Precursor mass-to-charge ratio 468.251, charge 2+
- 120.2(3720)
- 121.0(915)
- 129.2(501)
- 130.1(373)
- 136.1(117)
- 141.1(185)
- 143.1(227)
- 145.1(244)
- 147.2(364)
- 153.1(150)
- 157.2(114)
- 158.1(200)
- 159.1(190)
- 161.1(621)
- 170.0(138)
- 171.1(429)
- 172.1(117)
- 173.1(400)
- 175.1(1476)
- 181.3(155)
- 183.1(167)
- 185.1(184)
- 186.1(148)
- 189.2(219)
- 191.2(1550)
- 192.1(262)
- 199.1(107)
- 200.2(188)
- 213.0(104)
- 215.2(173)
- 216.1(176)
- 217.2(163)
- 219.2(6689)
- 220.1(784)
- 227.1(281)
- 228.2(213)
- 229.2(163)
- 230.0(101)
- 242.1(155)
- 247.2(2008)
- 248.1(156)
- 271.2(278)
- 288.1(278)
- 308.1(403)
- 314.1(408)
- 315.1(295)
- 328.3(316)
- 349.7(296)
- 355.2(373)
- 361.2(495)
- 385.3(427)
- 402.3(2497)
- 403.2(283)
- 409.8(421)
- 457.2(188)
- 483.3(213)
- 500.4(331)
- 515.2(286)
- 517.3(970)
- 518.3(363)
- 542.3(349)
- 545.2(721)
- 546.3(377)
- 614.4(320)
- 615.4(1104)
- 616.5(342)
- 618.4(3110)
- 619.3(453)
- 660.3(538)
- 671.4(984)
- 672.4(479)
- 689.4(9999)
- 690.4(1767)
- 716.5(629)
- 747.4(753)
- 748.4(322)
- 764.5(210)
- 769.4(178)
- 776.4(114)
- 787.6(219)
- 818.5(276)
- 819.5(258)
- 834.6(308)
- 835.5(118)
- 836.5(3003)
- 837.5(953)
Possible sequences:
1) VFATDNLR: 0.99
Modifications: none; Formula: C41H66N12O13; Calculated mass: 934.4872 Da; Explained intensity: 64%; Bond coverage: 6 of 7; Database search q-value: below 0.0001; Organism: Mycolicibacterium smegmatis; Neutral mass: 934.487 Da
Labelled peaks:
imm. F 120.2
y1+ 175.1
a2+ 219.2
b2+ 247.2
y2-NH3+ 271.2
y3-NH3+ 385.3
y3+ 402.3
y3+ 13C 403.2
y4-NH3+ 500.4
y4+ 517.3
y4+ 13C 518.3
y5+ 618.4
y5+ 13C 619.3
y6-H2O+ 671.4
y6+ 689.4
y6+ 13C 690.4
y7-H2O+ 818.5
y7+ 836.5
y7+ 13C 837.5

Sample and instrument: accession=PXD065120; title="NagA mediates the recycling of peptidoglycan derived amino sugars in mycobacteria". Source organism: Mycolicibacterium smegmatis. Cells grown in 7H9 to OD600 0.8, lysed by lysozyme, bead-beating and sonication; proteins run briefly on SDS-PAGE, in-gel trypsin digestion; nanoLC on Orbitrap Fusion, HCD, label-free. Sample conditions: material: whole cells; medium: Middlebrook 7H9; time: mid-exponential phase (OD600 0.8); genotype: wild type. Cleavage enzyme: trypsin. The spectra were recorded on Orbitrap Fusion. Fragment masses are of low resolution, good to about 0.5 m/z.